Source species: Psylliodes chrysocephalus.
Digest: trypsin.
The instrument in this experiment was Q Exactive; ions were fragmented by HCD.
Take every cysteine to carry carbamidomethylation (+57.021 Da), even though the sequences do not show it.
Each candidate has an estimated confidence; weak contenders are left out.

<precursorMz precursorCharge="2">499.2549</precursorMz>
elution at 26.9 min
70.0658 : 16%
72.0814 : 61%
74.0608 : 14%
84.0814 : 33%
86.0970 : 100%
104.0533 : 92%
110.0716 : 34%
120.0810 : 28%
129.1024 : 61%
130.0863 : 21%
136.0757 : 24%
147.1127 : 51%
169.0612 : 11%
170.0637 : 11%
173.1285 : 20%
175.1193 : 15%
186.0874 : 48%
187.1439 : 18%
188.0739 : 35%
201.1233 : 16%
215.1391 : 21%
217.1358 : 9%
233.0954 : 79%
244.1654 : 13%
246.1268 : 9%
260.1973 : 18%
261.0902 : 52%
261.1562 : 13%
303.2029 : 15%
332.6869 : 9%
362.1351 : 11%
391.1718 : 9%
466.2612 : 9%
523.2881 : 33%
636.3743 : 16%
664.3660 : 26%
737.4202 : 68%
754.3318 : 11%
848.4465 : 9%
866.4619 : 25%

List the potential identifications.
METLGYGVK
Estimated confidence: high, 99%
Other contenders: none

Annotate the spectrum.
  86.0970 immonium L/I
  104.0533 immonium M
  233.0954 a2
  737.4202 y7
  129.1024 y1-H2O
  72.0814 immonium V
  261.0902 b2
  147.1127 y1
  523.2881 y5
  84.0814 immonium K-NH3
  866.4619 y8
  136.0757 immonium Y
  130.0863 y1-NH3
  215.1391 int(TL)
  187.1439 int(TL-CO)
  636.3743 y6
  303.2029 y3
  74.0608 immonium T
  362.1351 b3
  466.2612 y4
  848.4465 y8-H2O

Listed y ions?
y1, y3, y4, y5, y6, y7 and y8.

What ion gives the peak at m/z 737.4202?
The m/z 737.4202 peak is y7, meaning the last 7 residues (TLGYGVK), charge 1+.

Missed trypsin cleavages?
Missed sites: 0.

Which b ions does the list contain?
b2 and b3.